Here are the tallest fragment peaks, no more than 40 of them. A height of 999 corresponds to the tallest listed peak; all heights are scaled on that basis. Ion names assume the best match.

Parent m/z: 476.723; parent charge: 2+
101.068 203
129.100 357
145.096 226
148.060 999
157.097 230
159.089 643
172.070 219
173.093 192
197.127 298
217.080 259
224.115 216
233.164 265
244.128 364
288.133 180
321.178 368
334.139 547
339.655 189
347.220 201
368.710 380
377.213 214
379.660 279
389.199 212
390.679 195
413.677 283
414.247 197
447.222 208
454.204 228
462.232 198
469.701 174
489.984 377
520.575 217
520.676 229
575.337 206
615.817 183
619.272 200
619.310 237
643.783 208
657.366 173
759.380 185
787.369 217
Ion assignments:
m/z 148.060: y1 +E
m/z 334.139: y2 +W
m/z 173.093: b2 +AT
m/z 619.310: b6
m/z 787.369: b7-H2O
m/z 145.096: a2
m/z 447.222: internal FLDA
m/z 159.089: imm W
Match: ATFLDAWE, probability 0.35; none of these, probability 0.65
Observed mass: 951.431 Da

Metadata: The sample material stems from Homo sapiens. Conditions of this sample: strain: HepaRG; material: differentiated HepaRG cells. The protease here was trypsin. Instrument | 6550 iFunnel Q-TOF LC/MS.